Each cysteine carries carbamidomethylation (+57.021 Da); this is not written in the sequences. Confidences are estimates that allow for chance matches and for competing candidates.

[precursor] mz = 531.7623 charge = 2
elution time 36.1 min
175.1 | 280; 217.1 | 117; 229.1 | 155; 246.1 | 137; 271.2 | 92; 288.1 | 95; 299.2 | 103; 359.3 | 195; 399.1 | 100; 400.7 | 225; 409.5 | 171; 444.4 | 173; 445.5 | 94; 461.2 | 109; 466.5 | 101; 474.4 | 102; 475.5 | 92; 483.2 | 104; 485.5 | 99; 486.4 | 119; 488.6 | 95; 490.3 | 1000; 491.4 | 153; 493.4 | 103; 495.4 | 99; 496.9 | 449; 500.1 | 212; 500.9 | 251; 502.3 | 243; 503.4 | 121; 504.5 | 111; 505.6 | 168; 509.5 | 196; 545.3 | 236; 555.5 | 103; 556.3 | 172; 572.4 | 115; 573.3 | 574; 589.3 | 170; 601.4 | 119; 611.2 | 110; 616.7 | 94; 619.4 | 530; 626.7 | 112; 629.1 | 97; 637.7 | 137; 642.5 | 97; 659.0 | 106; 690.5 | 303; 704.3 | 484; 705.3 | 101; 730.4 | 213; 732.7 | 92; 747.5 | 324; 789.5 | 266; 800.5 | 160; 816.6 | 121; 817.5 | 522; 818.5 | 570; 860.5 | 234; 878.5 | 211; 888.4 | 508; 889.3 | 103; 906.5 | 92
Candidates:
1. [+27.9949]-RMQEMIAR: good
Modifications: formylation on the N-terminus
Monoisotopic mass: 1061.5110 Da
Precursor error: -0.9 ppm
Explained intensity: 45%
Bond coverage: 7 of 7
Protein match: Septin-2 (Septin2, Q91Y81)
Organism: Rattus norvegicus
Measured neutral mass: 1061.510 Da
Order not shown by the fragments: none
Ions assigned:
175.1 | 280 y1; 217.1 | 117 n/a; 229.1 | 155 n/a; 246.1 | 137 y2; 271.2 | 92 n/a; 288.1 | 95 a2; 299.2 | 103 b2-NH3; 359.3 | 195 y3; 399.1 | 100 n/a; 400.7 | 225 n/a; 409.5 | 171 n/a; 444.4 | 173 n/a; 445.5 | 94 n/a; 461.2 | 109 n/a; 466.5 | 101 n/a; 474.4 | 102 n/a; 475.5 | 92 n/a; 483.2 | 104 n/a; 485.5 | 99 n/a; 486.4 | 119 n/a; 488.6 | 95 n/a; 490.3 | 1000 y4; 491.4 | 153 y4 iso1; 493.4 | 103 n/a; 495.4 | 99 n/a; 496.9 | 449 n/a; 500.1 | 212 n/a; 500.9 | 251 n/a; 502.3 | 243 n/a; 503.4 | 121 n/a; 504.5 | 111 n/a; 505.6 | 168 n/a; 509.5 | 196 n/a; 545.3 | 236 n/a; 555.5 | 103 n/a; 556.3 | 172 b4-NH3; 572.4 | 115 n/a; 573.3 | 574 b4; 589.3 | 170 n/a; 601.4 | 119 y5-H2O; 611.2 | 110 n/a; 616.7 | 94 n/a; 619.4 | 530 y5; 626.7 | 112 n/a; 629.1 | 97 n/a; 637.7 | 137 n/a; 642.5 | 97 n/a; 659.0 | 106 n/a; 690.5 | 303 n/a; 704.3 | 484 b5; 705.3 | 101 b5 iso1; 730.4 | 213 y6-NH3; 732.7 | 92 n/a; 747.5 | 324 y6; 789.5 | 266 n/a; 800.5 | 160 n/a; 816.6 | 121 n/a; 817.5 | 522 b6; 818.5 | 570 n/a; 860.5 | 234 n/a; 878.5 | 211 y7; 888.4 | 508 b7; 889.3 | 103 b7 iso1; 906.5 | 92 n/a

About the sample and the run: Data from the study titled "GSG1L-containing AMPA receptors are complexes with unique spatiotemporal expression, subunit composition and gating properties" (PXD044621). The sample is from Rattus norvegicus. Conditions of this sample: material: brain membranes; extract: affinity purified protein complexes, in-gel tryptic digest. Peptides were produced with trypsin as the protease. The data come from LTQ Orbitrap Elite. Fragments were measured at unit resolution, so match them within 0.5 m/z.